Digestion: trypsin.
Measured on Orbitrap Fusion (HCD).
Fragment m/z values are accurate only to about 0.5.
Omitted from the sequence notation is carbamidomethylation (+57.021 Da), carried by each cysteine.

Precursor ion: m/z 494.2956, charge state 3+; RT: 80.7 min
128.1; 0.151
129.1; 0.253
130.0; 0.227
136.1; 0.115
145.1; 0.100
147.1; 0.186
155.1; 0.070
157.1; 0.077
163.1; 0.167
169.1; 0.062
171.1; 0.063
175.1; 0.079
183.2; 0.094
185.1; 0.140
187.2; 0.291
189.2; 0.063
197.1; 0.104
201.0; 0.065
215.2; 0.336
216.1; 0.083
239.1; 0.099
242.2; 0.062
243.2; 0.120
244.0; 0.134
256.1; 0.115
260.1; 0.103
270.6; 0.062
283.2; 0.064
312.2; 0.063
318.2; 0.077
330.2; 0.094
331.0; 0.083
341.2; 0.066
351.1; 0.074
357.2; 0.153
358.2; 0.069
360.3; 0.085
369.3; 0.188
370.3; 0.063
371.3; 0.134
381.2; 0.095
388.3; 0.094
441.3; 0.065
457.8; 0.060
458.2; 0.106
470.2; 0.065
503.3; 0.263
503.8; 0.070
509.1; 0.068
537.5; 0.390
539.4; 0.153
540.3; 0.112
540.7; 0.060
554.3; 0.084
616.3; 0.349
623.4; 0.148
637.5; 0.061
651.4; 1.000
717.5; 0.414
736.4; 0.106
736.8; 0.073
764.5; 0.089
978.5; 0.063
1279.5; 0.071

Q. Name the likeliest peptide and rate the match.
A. VRLPANITIDQLK
P(correct): 99%
Competing matches: none in contention

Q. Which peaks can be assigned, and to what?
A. 129.1 y_1-H2O+ | 147.1 y_1+ | 185.1 b_3++ | 239.1 b_2-NH3+ | 242.2 y_2-H2O+ | 243.2 y_2-NH3+ | 256.1 b_2+ | 260.1 y_2+ | 341.2 a_3+ | 369.3 b_3+ | 371.3 y_3-NH3+ | 388.3 y_3+ | 503.3 y_4+ | 537.5 b_5+ | 616.3 y_5+ | 651.4 b_6+ | 717.5 y_6+ | 764.5 b_7+

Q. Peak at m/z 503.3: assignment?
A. That's y_4+ at m/z 503.3, in other words the last 4 residues (DQLK), charge 1+.

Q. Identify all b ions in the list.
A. b2, b3, b5, b6 and b7.

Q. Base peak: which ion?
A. m/z 651.4: b_6+, the first 6 residues (VRLPAN), charge 1+.